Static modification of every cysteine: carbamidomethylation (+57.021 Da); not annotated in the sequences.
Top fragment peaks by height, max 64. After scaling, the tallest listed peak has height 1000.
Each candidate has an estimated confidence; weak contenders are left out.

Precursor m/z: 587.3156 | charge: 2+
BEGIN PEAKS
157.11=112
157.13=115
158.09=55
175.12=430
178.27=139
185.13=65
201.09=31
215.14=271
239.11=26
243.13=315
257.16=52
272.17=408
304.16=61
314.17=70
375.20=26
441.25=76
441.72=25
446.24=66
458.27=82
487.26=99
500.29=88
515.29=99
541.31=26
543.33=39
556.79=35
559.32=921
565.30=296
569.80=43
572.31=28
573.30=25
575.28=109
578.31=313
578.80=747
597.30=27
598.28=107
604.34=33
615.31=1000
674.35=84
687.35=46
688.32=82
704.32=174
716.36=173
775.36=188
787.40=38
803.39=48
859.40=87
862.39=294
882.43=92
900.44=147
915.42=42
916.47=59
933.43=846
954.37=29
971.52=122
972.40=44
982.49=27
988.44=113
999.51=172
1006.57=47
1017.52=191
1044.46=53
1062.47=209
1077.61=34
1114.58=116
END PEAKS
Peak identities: [(175.12, "y(1) +R"), (458.27, "y(4) +PSV"), (559.32, "y(5) +T"), (674.35, "y(6) +D"), (803.39, "y(7) +E"), (916.47, "y(8) +L"), (1017.52, "y(9) +T"), (500.29, "b(4)"), (615.31, "b(5) +D"), (716.36, "b(6) +T"), (900.44, "b(8) +PS"), (999.51, "b(9) +V"), (157.11, "y(1)-H2O"), (158.09, "y(1)-NH3"), (257.16, "y(2)-NH3"), (441.25, "y(4)-NH3"), (541.31, "y(5)-H2O"), (597.30, "b(5)-H2O"), (598.28, "b(5)-NH3"), (882.43, "b(8)-H2O"), (441.72, "b(8)-H2O²⁺"), (982.49, "b(9)-NH3"), (971.52, "a(9)"), (578.31, "p-H2O²⁺"), (578.80, "p-NH3²⁺"), (215.14, "internal-TL")]
ID: RTLEDTPSVR
Posterior probability: 99%
Calculated monoisotopic mass: 1172.6149 Da | Precursor mass error: +1.4 ppm | Share of listed intensity explained: 54% | Bond coverage: 8 of 9 | Organism: Rhizobium etli | Measured neutral mass: 1172.617 Da | Residues the ladder does not order: P7-S8
Probable second peptide in the scan: IEASAEEAAER (2+), giving b(2) 243.13, y(2) 304.16, b(3) 314.17, y(3) 375.20, y(4) 446.24, y(5) 575.28, y(6) 704.32, y(7) 775.36, y(8) 862.39, y(9) 933.43, y(10) 1062.47

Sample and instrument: The origin of the sample is Rhizobium etli CFN 42. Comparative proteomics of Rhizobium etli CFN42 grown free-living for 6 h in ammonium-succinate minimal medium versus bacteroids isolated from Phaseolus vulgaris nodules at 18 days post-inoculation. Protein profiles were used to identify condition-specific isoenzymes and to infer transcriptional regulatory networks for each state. Conditions of this sample: strain: CFN42; material: free-living cells; setting: free-living culture; time: 6 h growth; medium: minimal medium with ammonium chloride and succinate. For digestion, trypsin was used. Instrument: LTQ, HCD.